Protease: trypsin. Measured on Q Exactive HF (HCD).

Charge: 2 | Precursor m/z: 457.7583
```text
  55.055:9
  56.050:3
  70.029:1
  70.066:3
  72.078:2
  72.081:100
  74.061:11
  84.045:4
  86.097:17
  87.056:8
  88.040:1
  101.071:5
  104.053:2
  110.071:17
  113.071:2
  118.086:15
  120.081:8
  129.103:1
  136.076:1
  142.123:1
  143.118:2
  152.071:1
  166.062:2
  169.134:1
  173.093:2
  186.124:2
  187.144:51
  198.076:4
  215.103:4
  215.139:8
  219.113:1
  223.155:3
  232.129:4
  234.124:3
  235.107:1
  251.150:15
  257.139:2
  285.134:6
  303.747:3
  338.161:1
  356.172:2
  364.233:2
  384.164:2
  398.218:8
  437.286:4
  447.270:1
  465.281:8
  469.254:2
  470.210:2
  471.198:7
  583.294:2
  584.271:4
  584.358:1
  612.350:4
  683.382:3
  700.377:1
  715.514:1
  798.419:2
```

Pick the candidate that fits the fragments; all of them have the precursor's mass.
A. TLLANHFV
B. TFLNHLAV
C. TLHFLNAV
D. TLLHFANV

D (TLLHFANV).

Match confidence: 0.99
Annotated peaks:
| m/z | ion |
|---|---|
| 72.081 | immonium V |
| 74.061 | a1 |
| 86.097 | immonium L/I |
| 87.056 | immonium N |
| 110.071 | immonium H |
| 118.086 | y1 |
| 120.081 | immonium F |
| 187.144 | a2 |
| 215.103 | y2-NH3 |
| 215.139 | b2 |
| 219.113 | internal FA |
| 223.155 | internal LH-CO |
| 232.129 | y2 |
| 251.150 | internal LH |
| 257.139 | internal HF-CO |
| 285.134 | internal HF |
| 356.172 | internal HFA |
| 364.233 | internal LLH |
| 398.218 | internal LHF |
| 437.286 | a4 |
| 447.270 | b4-H2O |
| 465.281 | b4 |
| 469.254 | internal LHFA |
| 584.358 | a5 |
| 612.350 | b5 |
| 683.382 | b6 |
| 700.377 | y6 |